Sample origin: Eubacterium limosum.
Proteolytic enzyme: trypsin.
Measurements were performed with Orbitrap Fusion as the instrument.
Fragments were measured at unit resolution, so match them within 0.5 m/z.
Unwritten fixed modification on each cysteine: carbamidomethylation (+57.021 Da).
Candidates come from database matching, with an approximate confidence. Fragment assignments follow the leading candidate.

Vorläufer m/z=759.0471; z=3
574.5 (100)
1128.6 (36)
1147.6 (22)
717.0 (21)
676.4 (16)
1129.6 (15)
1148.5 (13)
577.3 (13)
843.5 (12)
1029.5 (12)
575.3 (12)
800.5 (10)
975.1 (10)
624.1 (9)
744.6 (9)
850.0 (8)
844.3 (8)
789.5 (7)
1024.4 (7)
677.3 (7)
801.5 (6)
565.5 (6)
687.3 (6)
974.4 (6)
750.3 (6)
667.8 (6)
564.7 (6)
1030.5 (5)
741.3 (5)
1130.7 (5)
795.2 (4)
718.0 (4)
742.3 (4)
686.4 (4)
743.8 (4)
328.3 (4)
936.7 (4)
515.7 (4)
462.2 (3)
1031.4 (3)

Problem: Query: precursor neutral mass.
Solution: M = (m/z − 1.00728) × 3 = 2274.119 Da.

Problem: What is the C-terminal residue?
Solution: Arginine, symbol R.

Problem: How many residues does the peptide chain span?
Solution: It contains 21 residues.

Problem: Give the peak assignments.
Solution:
mz,ion
574.5,y10²⁺
1128.6,b11
1147.6,y10
717.0,y13²⁺
676.4,y6
1129.6,b11 13C
1148.5,y10 13C
577.3,y5
843.5,b8
1029.5,b10
800.5,b15²⁺
624.1,y11²⁺
850.0,b16²⁺
844.3,b8 13C
789.5,y7
677.3,y6 13C
687.3,b6
564.7,b11²⁺
1030.5,b10 13C
795.2,y15²⁺
743.8,b14²⁺
328.3,b3
462.2,y4

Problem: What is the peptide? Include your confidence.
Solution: DLVMDLGVDAVPNFIVDATDR [99%]

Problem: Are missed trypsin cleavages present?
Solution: The peptide contains none.

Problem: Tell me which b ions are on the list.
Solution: b3, b6, b8, b10, b11, b14, b15 and b16.